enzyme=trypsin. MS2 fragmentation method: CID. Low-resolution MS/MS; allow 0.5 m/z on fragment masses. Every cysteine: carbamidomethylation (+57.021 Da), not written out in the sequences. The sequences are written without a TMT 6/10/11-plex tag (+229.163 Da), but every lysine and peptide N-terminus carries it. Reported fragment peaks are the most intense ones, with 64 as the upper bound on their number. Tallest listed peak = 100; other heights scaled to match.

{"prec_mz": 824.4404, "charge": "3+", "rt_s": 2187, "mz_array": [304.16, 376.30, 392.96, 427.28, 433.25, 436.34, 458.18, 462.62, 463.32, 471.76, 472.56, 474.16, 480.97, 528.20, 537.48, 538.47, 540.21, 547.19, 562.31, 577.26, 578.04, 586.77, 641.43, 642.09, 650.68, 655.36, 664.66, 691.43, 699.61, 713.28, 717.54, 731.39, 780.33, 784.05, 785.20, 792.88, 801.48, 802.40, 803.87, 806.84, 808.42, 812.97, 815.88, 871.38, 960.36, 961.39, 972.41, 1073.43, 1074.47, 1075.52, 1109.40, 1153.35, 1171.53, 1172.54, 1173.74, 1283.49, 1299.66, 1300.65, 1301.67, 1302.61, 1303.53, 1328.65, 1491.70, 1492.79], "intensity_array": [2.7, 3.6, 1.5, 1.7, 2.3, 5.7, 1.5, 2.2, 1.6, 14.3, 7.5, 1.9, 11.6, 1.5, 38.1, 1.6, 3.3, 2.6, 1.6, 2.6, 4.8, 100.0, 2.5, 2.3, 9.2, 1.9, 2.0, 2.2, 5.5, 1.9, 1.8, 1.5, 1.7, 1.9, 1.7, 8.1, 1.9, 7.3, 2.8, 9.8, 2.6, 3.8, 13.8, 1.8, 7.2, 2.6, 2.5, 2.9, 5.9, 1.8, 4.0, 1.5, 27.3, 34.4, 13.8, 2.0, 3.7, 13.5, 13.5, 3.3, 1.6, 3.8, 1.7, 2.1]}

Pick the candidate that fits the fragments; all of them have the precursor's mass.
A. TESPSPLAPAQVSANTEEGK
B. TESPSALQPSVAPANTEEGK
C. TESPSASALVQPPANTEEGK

C, sequence TESPSASALVQPPANTEEGK. Count of matched b and y ions: 9 for A, 11 for B and 20 for C.

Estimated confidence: 99%
Peaks accounted for: 586.77 b10++ | 537.48 b9++ | 1172.54 b10+ | 1171.53 y9+ | 1173.74 b10+ isotope | 1300.65 b11+ | 1301.67 b11+ isotope | 480.97 b8++ | 650.68 y10++ or b11++ | 802.40 b6+ | 1074.47 y8+ | 1299.66 y10+ | 376.30 y1+ | 1073.43 b9+ | 547.19 b3+ | 641.43 y10-H2O++ | 433.25 y2+ | 691.43 y4+ | 1075.52 y8+ isotope